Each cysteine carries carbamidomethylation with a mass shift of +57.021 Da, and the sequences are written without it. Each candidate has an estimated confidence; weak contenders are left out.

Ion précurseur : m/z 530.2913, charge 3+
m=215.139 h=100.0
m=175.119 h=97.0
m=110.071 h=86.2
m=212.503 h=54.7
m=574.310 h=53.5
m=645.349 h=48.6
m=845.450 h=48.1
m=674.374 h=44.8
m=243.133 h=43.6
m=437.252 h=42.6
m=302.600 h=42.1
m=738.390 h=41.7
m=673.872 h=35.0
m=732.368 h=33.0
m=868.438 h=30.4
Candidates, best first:
#1 IEAFRDIVAHYVR	99%
PTMs: none
Monoisotopic mass: 1587.8522 Da
Precursor error: -0.1 ppm
Matched intensity: 84%
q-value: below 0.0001
Observed mass: 1587.852 Da
Residues whose order the peaks leave open: A3-D6, Y11-V12
Assignments: immonium H at 110.071 | y1 at 175.119 | a2 at 215.139 | b2 at 243.133 | y3 at 437.252 | y4 at 574.310 | y5 at 645.349 | y11^2+ at 673.872 | y11^2+ M+1 at 674.374 | b6 at 732.368 | y12^2+ at 738.390 | b7 at 845.450

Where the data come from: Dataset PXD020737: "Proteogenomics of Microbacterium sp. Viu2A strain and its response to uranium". The analysed material came from Microbacterium sp. Sample details: strain: Viu2A. Protease used: trypsin. The experiment used Q Exactive HF as its mass spectrometer.